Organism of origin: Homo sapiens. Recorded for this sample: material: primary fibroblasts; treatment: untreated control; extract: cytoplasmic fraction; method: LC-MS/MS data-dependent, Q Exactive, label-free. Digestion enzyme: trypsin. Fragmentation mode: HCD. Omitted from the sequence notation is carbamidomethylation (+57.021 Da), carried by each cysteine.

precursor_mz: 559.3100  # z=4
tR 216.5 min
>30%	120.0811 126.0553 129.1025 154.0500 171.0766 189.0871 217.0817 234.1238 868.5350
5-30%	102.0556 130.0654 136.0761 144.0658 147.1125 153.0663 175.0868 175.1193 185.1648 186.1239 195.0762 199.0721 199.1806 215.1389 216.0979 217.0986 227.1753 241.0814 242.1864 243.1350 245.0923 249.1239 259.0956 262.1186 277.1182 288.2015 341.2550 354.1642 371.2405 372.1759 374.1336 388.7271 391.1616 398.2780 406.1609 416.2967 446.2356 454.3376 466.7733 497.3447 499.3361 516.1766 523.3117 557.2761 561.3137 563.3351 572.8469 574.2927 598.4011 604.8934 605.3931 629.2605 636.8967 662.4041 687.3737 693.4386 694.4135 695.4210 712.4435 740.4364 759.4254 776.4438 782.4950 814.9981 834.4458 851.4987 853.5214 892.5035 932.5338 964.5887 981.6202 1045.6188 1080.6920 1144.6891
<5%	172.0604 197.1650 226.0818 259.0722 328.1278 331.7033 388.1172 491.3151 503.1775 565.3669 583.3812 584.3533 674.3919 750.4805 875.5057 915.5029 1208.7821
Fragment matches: 147.1125 is y(1), 416.2967 is y(3), 563.3351 is y(4), 662.4041 is y(5), 331.7033 is y(5)++, 776.4438 is y(6), 388.7271 is y(6)++, 875.5057 is y(7), 932.5338 is y(8), 466.7733 is y(8)++, 1045.6188 is y(9), 523.3117 is y(9)++, 1144.6891 is y(10), 572.8469 is y(10)++, 636.8967 is y(11)++, 693.4386 is y(12)++, 217.0817 is b(2), 129.1025 is y(1)-H2O, 499.3361 is y(4)-CH4SO, 598.4011 is y(5)-CH4SO, 712.4435 is y(6)-CH4SO, 759.4254 is y(6)-NH3, 868.5350 is y(8)-CH4SO, 915.5029 is y(8)-NH3, 981.6202 is y(9)-CH4SO, 491.3151 is y(9)-CH4SO++, 1080.6920 is y(10)-CH4SO, 1208.7821 is y(11)-CH4SO, 604.8934 is y(11)-CH4SO++, 199.0721 is b(2)-H2O, 189.0871 is a(2), 341.2550 is internal LKV, 354.1642 is internal EEL-H2O, 372.1759 is internal EEL, 391.1616 is internal ENF, 398.2780 is internal KVLG, 406.1609 is internal FEE, 454.3376 is internal LLKV, 102.0556 is imm. E, 120.0811 is imm. F, 605.3931 is y(11)-CH4SO++ 13C
Best match: SENFEELLKVLGVNVM(ox)LRK
Posterior probability: 99%
Modifications: oxidation on M16
Elemental formula: C99H168N26O30S
Monoisotopic mass: 2233.2140 Da
Matched intensity: 55%
Bonds covered: 12 of 18
Source protein: Cellular retinoic acid-binding protein 2 (CRABP2, P29373)
Taxon: Homo sapiens
Measured neutral mass: 2233.211 Da